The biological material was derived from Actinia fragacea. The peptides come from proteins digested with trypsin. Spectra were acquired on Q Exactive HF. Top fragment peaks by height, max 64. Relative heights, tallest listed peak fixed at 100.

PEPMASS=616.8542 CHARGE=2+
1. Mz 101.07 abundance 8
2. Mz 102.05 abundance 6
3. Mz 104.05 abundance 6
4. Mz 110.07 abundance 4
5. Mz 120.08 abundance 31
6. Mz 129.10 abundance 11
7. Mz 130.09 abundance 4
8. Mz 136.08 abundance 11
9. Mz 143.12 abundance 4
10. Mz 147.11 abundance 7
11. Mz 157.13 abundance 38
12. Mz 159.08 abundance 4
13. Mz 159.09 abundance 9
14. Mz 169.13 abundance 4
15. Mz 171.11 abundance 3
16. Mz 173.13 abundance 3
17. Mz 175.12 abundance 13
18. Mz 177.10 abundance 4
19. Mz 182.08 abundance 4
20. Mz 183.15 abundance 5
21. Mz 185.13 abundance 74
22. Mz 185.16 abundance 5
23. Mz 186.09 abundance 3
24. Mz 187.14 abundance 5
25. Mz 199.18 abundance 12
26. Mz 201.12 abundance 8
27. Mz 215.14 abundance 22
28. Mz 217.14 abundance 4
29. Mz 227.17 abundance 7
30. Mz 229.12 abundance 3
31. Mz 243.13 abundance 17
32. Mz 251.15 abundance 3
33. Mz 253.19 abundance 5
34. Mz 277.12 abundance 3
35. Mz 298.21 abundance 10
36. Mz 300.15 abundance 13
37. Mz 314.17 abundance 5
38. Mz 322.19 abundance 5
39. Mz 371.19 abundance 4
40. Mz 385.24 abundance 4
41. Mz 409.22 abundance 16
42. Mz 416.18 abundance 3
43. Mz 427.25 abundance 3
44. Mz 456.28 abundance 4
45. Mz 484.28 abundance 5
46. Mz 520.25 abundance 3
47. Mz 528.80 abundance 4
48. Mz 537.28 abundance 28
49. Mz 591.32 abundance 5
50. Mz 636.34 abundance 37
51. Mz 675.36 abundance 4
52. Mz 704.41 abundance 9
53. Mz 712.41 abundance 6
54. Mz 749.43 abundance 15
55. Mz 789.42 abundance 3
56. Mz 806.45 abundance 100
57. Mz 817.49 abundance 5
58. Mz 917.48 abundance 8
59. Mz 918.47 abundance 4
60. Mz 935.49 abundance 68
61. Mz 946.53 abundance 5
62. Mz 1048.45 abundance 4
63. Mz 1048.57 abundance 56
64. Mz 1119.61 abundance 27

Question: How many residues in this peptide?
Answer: Its length is 11 residues.

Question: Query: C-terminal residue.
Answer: Arginine (R).

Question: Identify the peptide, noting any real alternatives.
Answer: IALEGLVQSFR [99%]

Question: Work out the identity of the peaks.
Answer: 175.12 y(1); 322.19 y(2); 409.22 y(3); 537.28 y(4); 636.34 y(5); 749.43 y(6); 806.45 y(7); 935.49 y(8); 1048.57 y(9); 1119.61 y(10); 185.13 b(2); 298.21 b(3); 427.25 b(4); 484.28 b(5); 520.25 y(4)-NH3; 789.42 y(7)-NH3; 917.48 y(8)-H2O; 918.47 y(8)-NH3; 157.13 a(2); 456.28 a(5); 143.12 internal GL-CO; 171.11 internal GL; 215.14 internal LE-CO; 243.13 internal LE; 300.15 internal LEG; 314.17 internal ALE; 371.19 internal ALEG; 101.07 imm Q; 102.05 imm E; 120.08 imm F

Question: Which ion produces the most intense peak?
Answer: At m/z 806.45 the ion is y(7), which denotes the last 7 residues (GLVQSFR), charge 1+.

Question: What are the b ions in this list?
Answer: b2, b3, b4 and b5.